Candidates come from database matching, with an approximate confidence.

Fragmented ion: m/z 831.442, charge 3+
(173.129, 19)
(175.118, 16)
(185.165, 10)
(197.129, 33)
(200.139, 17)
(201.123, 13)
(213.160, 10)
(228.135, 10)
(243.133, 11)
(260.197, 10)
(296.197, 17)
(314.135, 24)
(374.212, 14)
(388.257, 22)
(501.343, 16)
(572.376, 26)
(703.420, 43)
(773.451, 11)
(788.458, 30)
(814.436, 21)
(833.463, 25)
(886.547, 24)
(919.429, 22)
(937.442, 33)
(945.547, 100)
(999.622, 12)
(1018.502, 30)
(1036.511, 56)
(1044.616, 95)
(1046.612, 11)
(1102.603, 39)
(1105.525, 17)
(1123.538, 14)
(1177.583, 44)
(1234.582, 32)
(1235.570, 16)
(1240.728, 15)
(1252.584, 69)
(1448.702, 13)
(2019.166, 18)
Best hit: EATLEQHGAVSEPVVIEMAIGALK, fairly confident
Mods: none; Chemical formula: C109H182N28O36S; Intensity explained: 73%; Backbone bonds with an ion: 11 of 23; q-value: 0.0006; Order taken from the database: E1-A9, P13-V14, I16-E17, G21-A22, L23-K24
Fragment assignments:
185.165	int. VI-CO
197.129	int. PV
213.160	int. VI
228.135	int. GAV
243.133	int. LE
260.197	y2
296.197	int. PVV
314.135	int. SEP
388.257	y4
501.343	y5
572.376	y6
703.420	y7
833.463	y17-H2O^2+
919.429	b9-H2O
937.442	b9
945.547	y9
1018.502	b10-H2O
1036.511	b10
1044.616	y10
1105.525	b11-H2O
1123.538	b11
1234.582	b12-H2O
1235.570	b12-NH3
1240.728	y12
1252.584	b12
1448.702	b14

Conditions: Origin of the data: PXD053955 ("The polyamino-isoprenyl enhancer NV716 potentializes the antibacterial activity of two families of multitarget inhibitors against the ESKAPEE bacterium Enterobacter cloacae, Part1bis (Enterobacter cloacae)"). Taxonomy: Enterobacter cloacae. Sample details: strain: ATCC 23355; material: cell lysate; extract: streptavidin enrichment of click-labelled proteins. Proteins were digested with trypsin. Instrument for these spectra: Q Exactive Plus. Processing: isotope clusters collapsed and converted to charge 1; other peaks left as measured.